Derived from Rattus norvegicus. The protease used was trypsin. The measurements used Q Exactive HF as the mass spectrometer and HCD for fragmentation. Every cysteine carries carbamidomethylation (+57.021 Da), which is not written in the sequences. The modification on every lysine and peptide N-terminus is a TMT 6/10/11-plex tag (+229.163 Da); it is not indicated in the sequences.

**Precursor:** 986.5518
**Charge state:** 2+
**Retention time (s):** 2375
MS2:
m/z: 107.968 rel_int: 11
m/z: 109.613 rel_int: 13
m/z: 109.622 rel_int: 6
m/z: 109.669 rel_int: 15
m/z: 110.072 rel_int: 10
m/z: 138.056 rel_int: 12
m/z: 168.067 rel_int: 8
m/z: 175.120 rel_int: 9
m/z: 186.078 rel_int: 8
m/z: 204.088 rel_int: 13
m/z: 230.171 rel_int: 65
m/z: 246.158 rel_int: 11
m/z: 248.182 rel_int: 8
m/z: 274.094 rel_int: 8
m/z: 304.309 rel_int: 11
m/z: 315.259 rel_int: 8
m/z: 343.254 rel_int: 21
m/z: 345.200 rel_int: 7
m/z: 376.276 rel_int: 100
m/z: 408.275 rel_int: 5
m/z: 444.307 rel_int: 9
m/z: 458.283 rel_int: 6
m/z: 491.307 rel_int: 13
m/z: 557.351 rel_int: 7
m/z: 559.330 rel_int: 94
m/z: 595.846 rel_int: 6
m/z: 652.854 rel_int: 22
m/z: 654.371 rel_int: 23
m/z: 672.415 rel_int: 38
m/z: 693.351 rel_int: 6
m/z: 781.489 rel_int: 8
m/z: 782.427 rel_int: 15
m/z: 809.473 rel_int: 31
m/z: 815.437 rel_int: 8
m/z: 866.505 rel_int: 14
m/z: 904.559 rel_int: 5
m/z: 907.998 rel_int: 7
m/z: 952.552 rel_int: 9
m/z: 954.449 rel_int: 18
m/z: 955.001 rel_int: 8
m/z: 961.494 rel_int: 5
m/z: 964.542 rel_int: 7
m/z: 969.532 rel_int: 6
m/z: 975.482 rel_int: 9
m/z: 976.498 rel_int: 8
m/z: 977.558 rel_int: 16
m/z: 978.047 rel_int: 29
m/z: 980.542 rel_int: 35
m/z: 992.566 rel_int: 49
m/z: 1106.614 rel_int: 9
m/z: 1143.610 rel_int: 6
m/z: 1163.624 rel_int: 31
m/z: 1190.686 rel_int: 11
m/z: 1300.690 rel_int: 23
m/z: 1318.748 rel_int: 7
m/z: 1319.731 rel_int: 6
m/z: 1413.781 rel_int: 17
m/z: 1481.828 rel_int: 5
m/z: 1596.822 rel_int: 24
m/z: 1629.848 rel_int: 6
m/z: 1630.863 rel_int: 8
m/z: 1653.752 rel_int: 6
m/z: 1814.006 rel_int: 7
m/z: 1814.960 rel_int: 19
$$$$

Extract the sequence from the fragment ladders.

The precursor appears at m/z 986.5518 with charge 2+; its neutral mass is 1971.089 Da.

The y-ion series, read from the C-terminus, with a start of 19.018 (water plus a proton):
y1 376.276: +357.258 = K(+229.16)
y2 491.307: +115.031 = D
y3 654.371: +163.064 = Y
y4 782.427: +128.056 = Q
y6 992.566: +210.139 = maybe L/I + P; order not shown
y7 1106.614: +114.048 = N
y8 1163.624: +57.010 = G
y9 1300.690: +137.066 = H
y10 1413.781: +113.091 = L/I
y12 1629.848: +216.067 = maybe D + T, or E + S; order not shown
Remainder from the last y ion to MH+: 342.25 = L/I with the terminal +229.16

b ladder, read from the N-terminal end, beginning with a proton (1.007):
b1 343.254: +342.247 = L/I with the terminal +229.16
b2 444.307: +101.053 = T
b3 559.330: +115.023 = D
b4 672.415: +113.085 = L/I
b5 809.473: +137.058 = H
b6 866.505: +57.032 = G
b7 980.542: +114.037 = N
b9 1190.686: +210.144 = maybe L/I + P; order not shown
b10 1318.748: +128.062 = Q
b11 1481.828: +163.080 = Y
Step from the final b ion to the whole peptide (MH+ - H2O): 472.26 = an open gap

These singly charged ions give only part of the sequence: LTDLHGN[210.144]QYDK. L stands for leucine or isoleucine, which have the same mass.

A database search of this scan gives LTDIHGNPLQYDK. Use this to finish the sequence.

PL accounts for the 210.144 gap (calc. 210.137).
The whole peptide comes to 1971.083 Da, against 1971.089 measured.

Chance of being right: 99%
Marked peaks: 376.28 is y1 | 491.31 is y2 | 654.37 is y3 | 782.43 is y4 | 992.57 is y6 | 1106.61 is y7 | 1163.62 is y8 | 1300.69 is y9 | 1413.78 is y10 | 1629.85 is y12 | 815.44 is y12++ | 343.25 is b1 | 444.31 is b2 | 559.33 is b3 | 672.42 is b4 | 809.47 is b5 | 866.51 is b6 | 980.54 is b7 | 1190.69 is b9 | 595.85 is b9++ | 1318.75 is b10 | 1481.83 is b11 | 1596.82 is b12 | 315.26 is a1 | 952.55 is a7 | 977.56 is precursor-H2O++ | 978.05 is precursor-NH3++ | 110.07 is immonium H | 230.17 is intact tag | 1630.86 is y12 iso1